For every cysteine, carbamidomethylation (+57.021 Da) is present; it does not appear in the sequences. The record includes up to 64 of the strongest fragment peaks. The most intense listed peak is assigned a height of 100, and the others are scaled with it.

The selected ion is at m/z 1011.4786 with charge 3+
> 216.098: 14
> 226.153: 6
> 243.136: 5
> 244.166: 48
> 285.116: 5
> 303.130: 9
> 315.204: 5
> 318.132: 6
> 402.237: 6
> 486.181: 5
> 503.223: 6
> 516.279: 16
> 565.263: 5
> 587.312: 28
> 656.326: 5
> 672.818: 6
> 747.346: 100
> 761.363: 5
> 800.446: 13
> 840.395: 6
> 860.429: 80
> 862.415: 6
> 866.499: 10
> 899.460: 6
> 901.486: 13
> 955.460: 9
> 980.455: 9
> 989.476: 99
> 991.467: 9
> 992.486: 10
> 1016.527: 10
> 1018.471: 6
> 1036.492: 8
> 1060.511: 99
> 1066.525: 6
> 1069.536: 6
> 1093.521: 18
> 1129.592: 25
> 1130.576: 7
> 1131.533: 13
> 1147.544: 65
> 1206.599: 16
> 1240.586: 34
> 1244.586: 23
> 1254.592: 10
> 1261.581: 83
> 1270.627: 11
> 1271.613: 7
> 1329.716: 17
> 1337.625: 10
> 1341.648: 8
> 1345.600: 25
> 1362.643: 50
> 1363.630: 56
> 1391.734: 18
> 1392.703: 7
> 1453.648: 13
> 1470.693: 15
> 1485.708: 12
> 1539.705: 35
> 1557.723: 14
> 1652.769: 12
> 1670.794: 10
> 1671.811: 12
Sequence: GDLGNSDLAHLFTESITNSAEICANSAPK (confidence 99%)
Formula: C127H202N36O48S | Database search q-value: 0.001 | From protein: Tyrosine-protein phosphatase non-receptor type (ptpn1, A0A8M1P706) | Protein positions: 319-347 | Neutral mass: 3031.414 Da | Order taken from the database: G1-H10, P28-K29
What each peak is: int TN = 216.098, int EI = 243.136, y2+ = 244.166, int TNS = 303.130, y3+ = 315.204, int TES = 318.132, y4+ = 402.237, y5+ = 516.279, y11-H2O++ = 565.263, y6+ = 587.312, y13-H2O++ = 672.818, y7+ = 747.346, y8+ = 860.429, b10+ = 980.455, y9+ = 989.476, y10+ = 1060.511, b11+ = 1093.521, y11+ = 1147.544, b12+ = 1240.586, y12+ = 1261.581, b13+ = 1341.648, y13-NH3+ = 1345.600, y13+ = 1362.643, b14-NH3+ = 1453.648, b14+ = 1470.693, b15-H2O+ = 1539.705, b15+ = 1557.723, b16+ = 1670.794, b16+ iso1 = 1671.811

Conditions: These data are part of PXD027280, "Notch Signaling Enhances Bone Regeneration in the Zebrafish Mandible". Sample source (organism): Danio rerio. The protein sample was treated with trypsin for digestion. Analysis was carried out on Q Exactive HF. Charge deconvolution was applied to those fragments whose charge was readable.